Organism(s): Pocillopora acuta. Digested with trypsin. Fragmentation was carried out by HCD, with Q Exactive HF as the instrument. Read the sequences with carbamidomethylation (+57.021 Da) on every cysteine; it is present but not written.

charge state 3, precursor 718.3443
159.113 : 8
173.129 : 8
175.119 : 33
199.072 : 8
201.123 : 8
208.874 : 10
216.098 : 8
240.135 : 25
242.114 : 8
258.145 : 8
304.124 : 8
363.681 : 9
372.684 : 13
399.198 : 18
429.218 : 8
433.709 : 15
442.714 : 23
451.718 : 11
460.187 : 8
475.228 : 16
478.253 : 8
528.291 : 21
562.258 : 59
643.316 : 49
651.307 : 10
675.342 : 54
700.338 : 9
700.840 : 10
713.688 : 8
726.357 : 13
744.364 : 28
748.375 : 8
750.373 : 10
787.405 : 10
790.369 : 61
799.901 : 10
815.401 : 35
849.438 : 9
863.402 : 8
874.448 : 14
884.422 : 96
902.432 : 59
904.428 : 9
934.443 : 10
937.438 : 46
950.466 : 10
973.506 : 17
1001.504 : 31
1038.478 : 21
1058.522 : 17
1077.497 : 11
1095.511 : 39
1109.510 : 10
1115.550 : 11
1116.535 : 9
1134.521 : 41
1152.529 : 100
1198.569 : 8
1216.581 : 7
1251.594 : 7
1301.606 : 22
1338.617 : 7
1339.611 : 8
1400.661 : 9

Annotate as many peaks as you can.
175.119 = y1 +R | 475.228 = y4 +NAD | 562.258 = y5 +S | 675.342 = y6 +I | 790.369 = y7 +D | 937.438 = y8 +F | 1038.478 = y9 +T | 1095.511 = y10 +G | 1152.529 = y11 +G | 1251.594 = y12 +V | 1338.617 = y13 +S | 429.218 = b5 | 528.291 = b6 +V | 643.316 = b7 +D | 744.364 = b8 +T | 372.684 = b8(2+) | 815.401 = b9 +A | 902.432 = b10 +S | 451.718 = b10(2+) | 1001.504 = b11 +V | 1058.522 = b12 +G | 1115.550 = b13 +G | 1216.581 = b14 +T | 1077.497 = y10-18 | 1134.521 = y11-18 | 726.357 = b8-18 | 363.681 = b8-18(2+) | 399.198 = b9-18(2+) | 884.422 = b10-18 | 442.714 = b10-18(2+) | 1198.569 = b14-18 | 787.405 = a9 | 973.506 = a11 | 173.129 = internal IS-28 | 201.123 = internal IS | 216.098 = internal GTG | 240.135 = internal ASV-18 | 258.145 = internal ASV | 1339.611 = y13 iso1

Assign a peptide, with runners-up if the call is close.
RGTGGVDTASVGGTFDISNADR (0.99)

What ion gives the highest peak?
The m/z 1152.529 peak is y11, meaning the last 11 residues (GGTFDISNADR), charge 1+.